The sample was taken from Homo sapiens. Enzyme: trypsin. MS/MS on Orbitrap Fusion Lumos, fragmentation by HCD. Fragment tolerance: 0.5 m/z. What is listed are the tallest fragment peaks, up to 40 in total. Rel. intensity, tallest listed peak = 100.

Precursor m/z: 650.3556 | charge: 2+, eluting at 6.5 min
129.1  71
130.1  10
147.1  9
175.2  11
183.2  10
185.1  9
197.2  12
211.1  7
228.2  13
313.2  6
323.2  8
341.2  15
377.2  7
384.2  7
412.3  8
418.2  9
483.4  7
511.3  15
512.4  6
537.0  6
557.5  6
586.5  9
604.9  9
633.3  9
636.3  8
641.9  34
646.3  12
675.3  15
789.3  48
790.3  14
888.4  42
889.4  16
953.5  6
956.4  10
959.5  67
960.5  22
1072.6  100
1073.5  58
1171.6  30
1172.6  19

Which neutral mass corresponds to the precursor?
1298.697 Da [(m/z − 1.00728) × 2].

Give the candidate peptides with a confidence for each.
KVLAVNQENER, confident

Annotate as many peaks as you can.
- y9, 1072.6
- y8, 959.5
- y9 M+1, 1073.5
- y6, 789.3
- y7, 888.4
- y10, 1171.6
- y8 M+1, 960.5
- y10 M+1, 1172.6
- y7 M+1, 889.4
- y5, 675.3
- b3, 341.2
- b5, 511.3
- y6 M+1, 790.3
- b2, 228.2
- y1, 175.2
- y3, 418.2
- y10++, 586.5
- b3-H2O, 323.2
- b4, 412.3
- a4, 384.2
- a5, 483.4
- b7++, 377.2
- b2-NH3, 211.1
- y9++, 537.0
- b5 M+1, 512.4